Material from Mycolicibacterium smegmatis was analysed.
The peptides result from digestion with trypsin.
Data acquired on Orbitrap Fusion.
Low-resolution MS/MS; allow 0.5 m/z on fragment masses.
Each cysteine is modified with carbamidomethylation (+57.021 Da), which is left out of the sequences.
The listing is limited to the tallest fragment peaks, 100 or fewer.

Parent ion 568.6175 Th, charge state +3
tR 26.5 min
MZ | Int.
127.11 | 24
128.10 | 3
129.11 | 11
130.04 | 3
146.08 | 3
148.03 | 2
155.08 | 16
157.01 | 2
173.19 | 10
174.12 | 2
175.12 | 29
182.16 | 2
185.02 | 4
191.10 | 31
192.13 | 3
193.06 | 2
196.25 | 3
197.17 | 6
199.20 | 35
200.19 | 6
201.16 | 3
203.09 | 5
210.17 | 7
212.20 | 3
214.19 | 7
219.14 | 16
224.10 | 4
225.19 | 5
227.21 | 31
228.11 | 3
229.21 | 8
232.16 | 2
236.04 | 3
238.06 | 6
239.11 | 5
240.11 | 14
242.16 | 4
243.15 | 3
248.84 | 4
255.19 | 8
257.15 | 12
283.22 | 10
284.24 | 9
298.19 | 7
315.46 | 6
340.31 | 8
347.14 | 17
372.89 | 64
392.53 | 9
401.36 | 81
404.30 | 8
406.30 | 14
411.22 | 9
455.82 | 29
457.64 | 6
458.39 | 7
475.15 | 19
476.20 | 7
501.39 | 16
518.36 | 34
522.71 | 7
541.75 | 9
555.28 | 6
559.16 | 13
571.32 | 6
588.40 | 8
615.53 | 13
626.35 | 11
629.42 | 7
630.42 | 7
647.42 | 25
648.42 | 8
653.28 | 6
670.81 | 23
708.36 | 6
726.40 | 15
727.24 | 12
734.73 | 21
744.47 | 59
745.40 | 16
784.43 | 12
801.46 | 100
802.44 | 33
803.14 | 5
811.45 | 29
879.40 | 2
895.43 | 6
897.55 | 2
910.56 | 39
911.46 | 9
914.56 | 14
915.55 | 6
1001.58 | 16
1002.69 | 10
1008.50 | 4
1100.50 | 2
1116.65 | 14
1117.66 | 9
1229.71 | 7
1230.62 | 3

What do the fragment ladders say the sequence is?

Precursor record: m/z 568.6175 | charge 3+ | neutral mass 1702.831 Da.

The y series is read from the C-terminus and starts from water plus a proton (19.018):
y1 175.12: +156.10 = R
y3 404.30: +229.18 = maybe D + N, or K/Q + T; order not shown
y4 518.36: +114.06 = N
y5 647.42: +129.06 = E
y6 744.47: +97.05 = P
y7 801.46: +56.99 = G
y8 914.56: +113.10 = L/I
y9 1001.58: +87.02 = S
y10 1116.65: +115.07 = D
y11 1229.71: +113.06 = L/I
MH+ - last y ion: 474.13 = a gap (residues unknown)

b-ion ladder, read starting at the N-terminus, from a single proton (1.007):
b2 219.14: +218.13 = maybe A + F, or A + M(+15.99), or M + S; order not shown
b3 347.14: +128.00 = K/Q
b4 475.15: +128.01 = K/Q
b5 588.40: +113.25 = L/I

Sequence with mass gaps: <218.13>(K/Q)(K/Q)LDSLGPEN<229.18>R. L = Leu or Ile.

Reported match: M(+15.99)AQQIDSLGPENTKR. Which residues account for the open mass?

The gap of 218.13 is M(+15.99)A, calculated 218.073.
The gap of 229.18 is TK, calculated 229.143.
Peptide mass: 1702.831 Da (calculated).

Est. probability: 99%
Ion assignments:
m/z 175.12: y1+
m/z 191.10: a2+
m/z 219.14: b2+
m/z 347.14: b3+
m/z 372.89: y6++ or y10+++
m/z 401.36: y7++
m/z 404.30: y3+
m/z 475.15: b4+
m/z 476.20: b4+ M+1
m/z 501.39: y9++ or y4-NH3+
m/z 518.36: y4+
m/z 559.16: y10++
m/z 571.32: b5-NH3+
m/z 588.40: b5+
m/z 615.53: y11++
m/z 629.42: y5-H2O+
m/z 647.42: y5+
m/z 648.42: y5+ M+1
m/z 726.40: y6-H2O+
m/z 744.47: y6+
m/z 745.40: y6+ M+1
m/z 784.43: y7-NH3+
m/z 801.46: y7+
m/z 802.44: y7+ M+1
m/z 897.55: y8-NH3+
m/z 914.56: y8+
m/z 915.55: y8+ M+1
m/z 1001.58: y9+
m/z 1002.69: y9+ M+1
m/z 1116.65: y10+
m/z 1117.66: y10+ M+1
m/z 1229.71: y11+
m/z 1230.62: y11+ M+1